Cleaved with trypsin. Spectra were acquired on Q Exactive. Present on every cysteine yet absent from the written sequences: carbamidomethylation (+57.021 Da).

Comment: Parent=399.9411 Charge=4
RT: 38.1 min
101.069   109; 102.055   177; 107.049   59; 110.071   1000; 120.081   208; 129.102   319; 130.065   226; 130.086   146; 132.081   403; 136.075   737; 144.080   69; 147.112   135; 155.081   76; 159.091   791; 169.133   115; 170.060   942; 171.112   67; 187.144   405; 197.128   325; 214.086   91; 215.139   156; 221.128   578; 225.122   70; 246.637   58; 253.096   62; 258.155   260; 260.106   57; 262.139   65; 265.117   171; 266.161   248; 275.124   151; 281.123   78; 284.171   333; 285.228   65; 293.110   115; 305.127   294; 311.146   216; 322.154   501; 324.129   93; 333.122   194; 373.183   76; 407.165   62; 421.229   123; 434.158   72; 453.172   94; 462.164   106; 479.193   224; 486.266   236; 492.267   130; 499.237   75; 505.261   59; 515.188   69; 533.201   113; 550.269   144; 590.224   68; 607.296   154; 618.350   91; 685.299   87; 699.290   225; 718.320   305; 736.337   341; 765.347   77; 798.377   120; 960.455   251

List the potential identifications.
WYEAPTLEDAHHK (confidence 99%)

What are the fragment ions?
imm(E) (102.055), imm(H) (110.071), y1-H2O (129.102), y1-NH3 (130.086), imm(Y) (136.075), y1 (147.112), imm(W) (159.091), y4^2+ (246.637), y2-H2O (266.161), y2 (284.171), a2 (322.154), int DAH (324.129), y3 (421.229), int EDAH (453.172), b3 (479.193), y4 (492.267), y5 (607.296), y6-H2O (718.320), y6 (736.337)

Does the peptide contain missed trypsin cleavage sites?
None were missed.

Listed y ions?
y1, y2, y3, y4, y5 and y6.

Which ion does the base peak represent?
Peak at m/z 110.071, assigned imm(H): the immonium ion of histidine.

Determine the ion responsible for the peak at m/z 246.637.
The m/z 246.637 peak is y4^2+, meaning the last 4 residues (AHHK), charge 2+.